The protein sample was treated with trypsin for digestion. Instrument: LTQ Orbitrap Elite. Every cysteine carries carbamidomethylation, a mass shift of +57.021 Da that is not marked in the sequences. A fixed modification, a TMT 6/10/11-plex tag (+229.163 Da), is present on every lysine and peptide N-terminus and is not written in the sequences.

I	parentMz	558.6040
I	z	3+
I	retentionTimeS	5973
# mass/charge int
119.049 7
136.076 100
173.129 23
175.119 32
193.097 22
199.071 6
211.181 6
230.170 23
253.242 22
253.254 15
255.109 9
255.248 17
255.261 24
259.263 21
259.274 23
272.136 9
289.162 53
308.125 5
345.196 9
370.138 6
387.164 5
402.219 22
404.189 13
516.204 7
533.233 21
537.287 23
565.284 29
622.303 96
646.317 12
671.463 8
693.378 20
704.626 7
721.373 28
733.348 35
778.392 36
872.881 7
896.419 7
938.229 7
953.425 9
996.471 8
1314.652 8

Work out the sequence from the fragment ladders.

A precursor at m/z 558.6040 with charge 3+ means a neutral mass of 1672.790 Da.

y ladder as read from the C-terminus, with water plus a proton (19.018) as the base:
y1 175.119: +156.101 = R
y2 289.162: +114.043 = N
y3 404.189: +115.027 = D
y4 533.233: +129.044 = E
y5 646.317: +113.084 = L/I
y6 733.348: +87.031 = S
y7 896.419: +163.071 = Y
y8 953.425: +57.006 = G
The gap from the last y ion to the whole peptide (MH+) is 720.37, which corresponds to an unread stretch

b series | from N-terminus | start H+ (1.007):
b1 345.196: +344.189 = D with the terminal +229.16
b2 402.219: +57.023 = G
b3 565.284: +163.065 = Y
b4 622.303: +57.019 = G
b5 721.373: +99.070 = V
b6 778.392: +57.019 = G

The peptide that matches is DGYGVGYSIEDNR, with a calculated mass of 1672.790 Da. These steps cannot tell L from I.

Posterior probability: 99%
What each peak is:
* 175.119 = y1
* 289.162 = y2
* 404.189 = y3
* 533.233 = y4
* 646.317 = y5
* 733.348 = y6
* 896.419 = y7
* 953.425 = y8
* 345.196 = b1
* 402.219 = b2
* 565.284 = b3
* 622.303 = b4
* 721.373 = b5
* 778.392 = b6
* 272.136 = y2-NH3
* 387.164 = y3-NH3
* 516.204 = y4-NH3
* 537.287 = a3
* 693.378 = a5
* 308.125 = GYS internal
* 136.076 = Y immonium
* 230.170 = cleaved tag